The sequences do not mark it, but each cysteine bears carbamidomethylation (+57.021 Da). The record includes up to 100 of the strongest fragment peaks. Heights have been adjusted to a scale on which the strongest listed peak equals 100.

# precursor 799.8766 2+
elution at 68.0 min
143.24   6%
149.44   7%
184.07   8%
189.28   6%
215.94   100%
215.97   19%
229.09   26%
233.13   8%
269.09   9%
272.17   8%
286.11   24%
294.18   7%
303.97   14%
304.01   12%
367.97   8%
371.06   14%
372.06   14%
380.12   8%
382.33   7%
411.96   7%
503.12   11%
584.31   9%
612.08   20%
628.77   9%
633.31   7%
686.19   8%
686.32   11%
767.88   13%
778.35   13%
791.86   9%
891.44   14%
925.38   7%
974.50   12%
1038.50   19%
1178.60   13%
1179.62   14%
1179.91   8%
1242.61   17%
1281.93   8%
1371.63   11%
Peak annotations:
294.18: y2 +FK
778.35: y6
891.44: y7 +L
1038.50: y8 +F
1242.61: y10 +GF
229.09: b2 +NN
286.11: b3 +G
974.50: y8-CH4SO
1178.60: y10-CH4SO
269.09: b3-NH3
767.88: parent-CH4SO^2
Possible identities: {"NNGAGFFLEHM[Oxidation]AFK": "99%"}
PTMs: oxidation on M11
Chemical formula: C73H103N19O20S
Calculated mass: 1597.7347 Da
Precursor error: +2.4 ppm
Intensity explained: 31%
Bonds covered: 7 of 13
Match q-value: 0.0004
Species: Danio rerio
Residues the ladder does not order: G5-F6, E9-A12, F13-K14

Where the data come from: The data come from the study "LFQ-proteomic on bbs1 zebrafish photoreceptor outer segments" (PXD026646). The sample is from Danio rerio. Recorded for this sample: material: photoreceptor outer segments (retina); genotype: bbs1 knockout; time: adult, 5 months; extract: sucrose gradient enriched outer segments. The enzyme used for digestion was trypsin. Instrument: Q Exactive HF; fragmentation: HCD.